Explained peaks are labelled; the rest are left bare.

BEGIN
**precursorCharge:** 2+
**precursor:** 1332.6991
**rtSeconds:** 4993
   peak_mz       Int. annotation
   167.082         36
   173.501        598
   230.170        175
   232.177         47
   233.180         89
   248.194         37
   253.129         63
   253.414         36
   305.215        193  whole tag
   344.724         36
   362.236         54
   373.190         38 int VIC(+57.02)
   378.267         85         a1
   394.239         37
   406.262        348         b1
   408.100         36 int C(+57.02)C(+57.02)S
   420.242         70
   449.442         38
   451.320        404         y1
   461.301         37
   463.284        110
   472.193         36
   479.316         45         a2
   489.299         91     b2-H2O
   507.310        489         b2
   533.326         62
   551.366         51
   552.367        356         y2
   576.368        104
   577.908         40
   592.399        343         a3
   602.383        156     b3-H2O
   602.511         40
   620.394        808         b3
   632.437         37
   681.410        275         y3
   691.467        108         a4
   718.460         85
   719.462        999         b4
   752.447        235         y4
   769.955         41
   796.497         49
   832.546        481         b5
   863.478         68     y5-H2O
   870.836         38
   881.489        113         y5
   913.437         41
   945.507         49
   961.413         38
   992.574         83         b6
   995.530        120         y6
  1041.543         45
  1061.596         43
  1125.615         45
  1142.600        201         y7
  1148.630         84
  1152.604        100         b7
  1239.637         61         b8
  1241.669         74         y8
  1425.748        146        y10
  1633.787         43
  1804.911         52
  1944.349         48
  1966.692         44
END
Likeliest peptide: (+304.21)-TTIVIC(+57.02)C(+57.02)SPSVFNEAETK(+304.21) (0.99)
Formula: C103[13C]14H192N24[15N]4O37S2; Calculated monoisotopic mass: 2663.3796 Da; Intensity explained: 71%; Cleavages seen: 16 of 17; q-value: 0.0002; Protein: Kinesin heavy chain isoform 5C (Kif5c, P56536); Organism: Rattus norvegicus; Neutral mass: 2663.384 Da

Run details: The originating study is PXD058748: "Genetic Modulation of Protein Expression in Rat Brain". Biological source: Rattus norvegicus. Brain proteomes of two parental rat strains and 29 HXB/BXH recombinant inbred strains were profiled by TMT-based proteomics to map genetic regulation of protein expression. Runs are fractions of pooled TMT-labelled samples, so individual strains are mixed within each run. Sample details: material: whole brain. The proteins had been digested by trypsin. Measured on Orbitrap Fusion (HCD).